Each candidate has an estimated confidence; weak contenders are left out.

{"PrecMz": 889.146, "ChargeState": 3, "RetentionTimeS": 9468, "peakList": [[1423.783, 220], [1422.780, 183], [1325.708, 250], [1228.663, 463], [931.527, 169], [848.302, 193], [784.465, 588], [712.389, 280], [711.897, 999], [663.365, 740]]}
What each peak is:
784.465	y8
931.527	y9
1228.663	y12
1325.708	y13
663.365	y13^2
1422.780	y14
711.897	y14^2
1423.783	y14 iso1
Best hit: FAGVDGVVSLAGGLPPPEAFPLAALSGR
Match probability: 0.60
Observed mass: 2664.416 Da

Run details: The sample under study is from Chlamydomonas reinhardtii. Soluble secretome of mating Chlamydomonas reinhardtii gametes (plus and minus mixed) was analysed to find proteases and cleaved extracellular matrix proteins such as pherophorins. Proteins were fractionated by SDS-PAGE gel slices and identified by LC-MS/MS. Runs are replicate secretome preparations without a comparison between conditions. Recorded for this sample: material: soluble secretome of mating gametes; extract: SDS-PAGE gel slice, tryptic digest. The proteins had been digested by trypsin. Instrument of acquisition: Orbitrap Fusion.